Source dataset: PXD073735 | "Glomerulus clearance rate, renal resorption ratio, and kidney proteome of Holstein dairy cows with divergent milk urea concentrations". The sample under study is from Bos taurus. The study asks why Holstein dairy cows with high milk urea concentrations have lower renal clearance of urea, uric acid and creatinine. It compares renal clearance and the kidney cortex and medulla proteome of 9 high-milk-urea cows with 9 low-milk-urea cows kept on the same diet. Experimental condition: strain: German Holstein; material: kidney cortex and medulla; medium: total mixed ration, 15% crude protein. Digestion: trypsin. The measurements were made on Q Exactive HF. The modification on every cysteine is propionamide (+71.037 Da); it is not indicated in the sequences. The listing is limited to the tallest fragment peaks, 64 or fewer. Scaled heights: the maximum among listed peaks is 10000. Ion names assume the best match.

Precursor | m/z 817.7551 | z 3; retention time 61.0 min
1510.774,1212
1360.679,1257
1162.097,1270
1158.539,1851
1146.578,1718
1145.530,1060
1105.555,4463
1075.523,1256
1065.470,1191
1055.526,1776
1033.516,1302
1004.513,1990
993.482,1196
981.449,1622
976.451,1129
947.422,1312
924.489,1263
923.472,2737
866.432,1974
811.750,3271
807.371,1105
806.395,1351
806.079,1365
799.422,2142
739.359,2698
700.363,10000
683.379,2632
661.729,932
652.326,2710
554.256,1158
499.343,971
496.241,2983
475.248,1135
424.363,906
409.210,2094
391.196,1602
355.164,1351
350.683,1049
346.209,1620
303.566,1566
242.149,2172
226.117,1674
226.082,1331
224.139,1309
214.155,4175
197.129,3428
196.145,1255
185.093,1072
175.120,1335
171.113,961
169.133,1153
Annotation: y3 at 346.209, y4 at 475.248, y6 at 700.363, y6^2 at 350.683, y7 at 799.422, y15^2 at 866.432, y17^2 at 1004.513, y19^2 at 1105.555, y20^2 at 1162.097, b2 at 242.149, b2-H2O at 224.139, b9-NH3 at 1075.523, b12-NH3 at 1360.679, a2 at 214.155, precursor-H2O^3 at 811.750, int(VP-CO) at 169.133, int(VP) at 197.129, int(PQ) at 226.117, int(PQEAQ) at 554.256
Ranking: {"QLTTYLTDRVDAFQVPQEAQK": "90%"}
Modifications: none | Chemical formula: C108H171N29O36 | Share of listed intensity explained: 48% | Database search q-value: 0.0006 | From protein: Utrophin (UTRN, A0AAA9TJR2) | Residues: 1364-1384 | Taxon: Bos taurus